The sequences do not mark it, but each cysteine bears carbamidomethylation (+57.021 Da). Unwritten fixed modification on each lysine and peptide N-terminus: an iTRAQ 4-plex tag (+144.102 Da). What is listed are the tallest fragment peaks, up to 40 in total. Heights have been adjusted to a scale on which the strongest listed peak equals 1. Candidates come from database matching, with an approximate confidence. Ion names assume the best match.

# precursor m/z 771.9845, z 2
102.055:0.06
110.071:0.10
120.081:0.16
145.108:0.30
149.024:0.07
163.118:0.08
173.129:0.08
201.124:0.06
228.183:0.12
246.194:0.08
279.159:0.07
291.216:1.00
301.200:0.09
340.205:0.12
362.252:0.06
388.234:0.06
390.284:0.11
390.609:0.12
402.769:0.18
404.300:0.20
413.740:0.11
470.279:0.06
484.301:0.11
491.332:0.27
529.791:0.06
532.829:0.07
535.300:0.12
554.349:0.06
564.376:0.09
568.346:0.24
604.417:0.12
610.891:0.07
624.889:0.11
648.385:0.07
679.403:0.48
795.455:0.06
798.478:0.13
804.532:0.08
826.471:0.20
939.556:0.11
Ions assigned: y1 +K (291.216); y2 +L (404.300); y3 +S (491.332); y4 +L (604.417); b2 +FK (564.376); b3 +D (679.403); b4 +F (826.471); b4 2+ (413.740); b5 +L (939.556); b5 2+ (470.279); a4 (798.478); int. LS-CO (173.129); int. LS (201.124); int. KD (388.234); int. KDF (535.300); int. KDFL (648.385); imm(F) (120.081); intact tag (145.108)
Proposed peptide: FKDFLLSLK
Estimated probability: 99%
Precursor error: -0.1 ppm
Intensity explained: 63%
Bond coverage: 7 of 8
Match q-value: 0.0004
Source protein: Kinectin (KTN1, Q86UP2)
Position in protein: 284-292
Taxon: Homo sapiens
Measured neutral mass: 1541.954 Da
Residues the ladder does not order: F1-K2

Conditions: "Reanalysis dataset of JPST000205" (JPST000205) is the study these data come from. Organism: Homo sapiens. Experimental condition: strain: HCT116; material: cells; health: colorectal cancer; itraq mix: metastatic clone (116, 117) vs non-metastatic parent clone (114, 115). Enzyme used for proteolysis: trypsin. MS instrument: LTQ Orbitrap Velos.